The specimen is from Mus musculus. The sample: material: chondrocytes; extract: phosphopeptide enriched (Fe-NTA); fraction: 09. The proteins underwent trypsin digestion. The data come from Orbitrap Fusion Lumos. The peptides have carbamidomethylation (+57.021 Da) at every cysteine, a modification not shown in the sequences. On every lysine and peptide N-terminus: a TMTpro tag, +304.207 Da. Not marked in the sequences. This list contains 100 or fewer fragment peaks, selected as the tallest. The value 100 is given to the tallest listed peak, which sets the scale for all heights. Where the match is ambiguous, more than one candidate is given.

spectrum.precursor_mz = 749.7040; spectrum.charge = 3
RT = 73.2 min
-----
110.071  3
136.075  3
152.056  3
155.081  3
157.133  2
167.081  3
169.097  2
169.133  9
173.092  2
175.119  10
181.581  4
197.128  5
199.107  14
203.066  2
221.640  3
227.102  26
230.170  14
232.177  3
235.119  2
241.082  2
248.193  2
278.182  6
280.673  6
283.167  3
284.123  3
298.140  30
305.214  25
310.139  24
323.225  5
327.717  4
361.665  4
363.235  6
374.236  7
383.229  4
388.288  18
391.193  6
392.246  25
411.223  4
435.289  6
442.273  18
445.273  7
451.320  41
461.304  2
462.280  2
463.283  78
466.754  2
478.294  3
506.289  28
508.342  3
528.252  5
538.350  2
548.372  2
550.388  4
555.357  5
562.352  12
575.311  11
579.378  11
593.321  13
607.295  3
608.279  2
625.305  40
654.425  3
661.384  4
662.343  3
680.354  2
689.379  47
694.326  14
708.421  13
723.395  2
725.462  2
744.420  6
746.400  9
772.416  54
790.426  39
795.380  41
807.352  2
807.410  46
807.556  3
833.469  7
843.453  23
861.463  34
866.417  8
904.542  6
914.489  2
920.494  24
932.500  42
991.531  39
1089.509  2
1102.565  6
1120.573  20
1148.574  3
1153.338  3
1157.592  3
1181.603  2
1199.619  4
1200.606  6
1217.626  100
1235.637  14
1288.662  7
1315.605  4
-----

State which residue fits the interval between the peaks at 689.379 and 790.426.
Delta = 101.047; match: threonine (T) (residue mass 101.048).

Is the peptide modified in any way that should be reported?
Yes, the peptide carries phosphorylation on S13.

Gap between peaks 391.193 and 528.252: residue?
Between the peaks lies a gap of 137.059, matching histidine (H), for which the residue mass is 137.059.

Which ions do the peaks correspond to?
1217.626 (y11-H3PO4); 463.283 (b2); 772.416 (b5-H2O); 689.379 (b4); 807.410 (y7-H3PO4); 932.500 (b7); 625.305 (y5); 991.531 (y9-H3PO4); 790.426 (b5); 861.463 (b6); 298.140 (APE internal); 227.102 (PE internal); 392.246 (b1); 305.214 (whole tag); 920.494 (y8-H3PO4); 843.453 (b6-H2O); 1120.573 (y10-H3PO4); 694.326 (y6-H3PO4); 199.107 (PE-CO internal); 175.119 (y1); 445.273 (b2-H2O); 1288.662 (y12-H3PO4); 833.469 (a6); 435.289 (a2); 391.193 (y3); 528.252 (y4); 1315.605 (y11); 411.223 (PEAL internal); 661.384 (a4); 110.071 (immonium H); 155.081 (TA-H2O internal); 607.295 (y5-H2O); 680.354 (y13-H3PO4^2); 235.119 (PH internal); 169.097 (AP internal); 914.489 (b7-H2O); 1089.509 (y9); 173.092 (TA internal); 608.279 (y5-NH3)

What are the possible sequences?
SAPETAAPEALLS(+79.97)PHSER
Estimated probability: 0.99

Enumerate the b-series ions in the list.
b1, b2, b4, b5, b6 and b7.

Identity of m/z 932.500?
At m/z 932.500: b7, corresponding to the first 7 residues (SAPETAA), charge 1+.